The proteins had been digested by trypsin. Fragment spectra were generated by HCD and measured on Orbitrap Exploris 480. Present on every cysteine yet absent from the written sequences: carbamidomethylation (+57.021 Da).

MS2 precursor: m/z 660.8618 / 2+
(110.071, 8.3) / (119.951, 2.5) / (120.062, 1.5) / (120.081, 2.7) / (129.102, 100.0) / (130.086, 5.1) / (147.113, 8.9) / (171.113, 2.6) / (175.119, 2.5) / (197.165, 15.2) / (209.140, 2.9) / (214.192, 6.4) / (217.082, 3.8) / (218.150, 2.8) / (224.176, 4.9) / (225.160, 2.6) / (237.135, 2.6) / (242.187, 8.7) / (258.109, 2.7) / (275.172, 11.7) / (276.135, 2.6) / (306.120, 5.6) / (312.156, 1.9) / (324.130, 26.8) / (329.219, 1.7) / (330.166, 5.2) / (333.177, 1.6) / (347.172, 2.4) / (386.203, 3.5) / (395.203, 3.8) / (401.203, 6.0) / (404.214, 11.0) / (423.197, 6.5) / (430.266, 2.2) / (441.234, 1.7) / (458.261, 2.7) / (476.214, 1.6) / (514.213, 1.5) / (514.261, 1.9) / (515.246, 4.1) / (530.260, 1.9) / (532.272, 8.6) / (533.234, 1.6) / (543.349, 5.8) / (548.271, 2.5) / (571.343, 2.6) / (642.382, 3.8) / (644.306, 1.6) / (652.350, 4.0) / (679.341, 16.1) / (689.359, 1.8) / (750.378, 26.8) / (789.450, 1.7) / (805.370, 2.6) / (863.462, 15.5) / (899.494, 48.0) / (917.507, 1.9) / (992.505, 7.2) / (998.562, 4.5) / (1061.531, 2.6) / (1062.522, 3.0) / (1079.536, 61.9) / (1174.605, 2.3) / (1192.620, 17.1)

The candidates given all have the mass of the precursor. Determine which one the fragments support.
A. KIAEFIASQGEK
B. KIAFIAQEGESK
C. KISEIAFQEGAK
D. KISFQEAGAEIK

(C)

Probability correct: 0.99
Identified fragments:
147.113,y1
218.150,y2
275.172,y3
404.214,y4
532.272,y5
679.341,y6
750.378,y7
863.462,y8
992.505,y9
1079.536,y10
1192.620,y11
242.187,b2
329.219,b3
458.261,b4
571.343,b5
642.382,b6
789.450,b7
917.507,b8
1174.605,b11
129.102,y1-H2O
130.086,y1-NH3
386.203,y4-H2O
514.261,y5-H2O
515.246,y5-NH3
1061.531,y10-H2O
224.176,b2-H2O
225.160,b2-NH3
441.234,b4-NH3
899.494,b8-H2O
214.192,a2
430.266,a4
543.349,a5
652.350,parent-NH3 2+
217.082,internal SE
258.109,internal QE
276.135,internal FQ
312.156,internal ISE-H2O
330.166,internal ISE
347.172,internal AFQ
401.203,internal SEIA
476.214,internal AFQE
120.081,imm(F)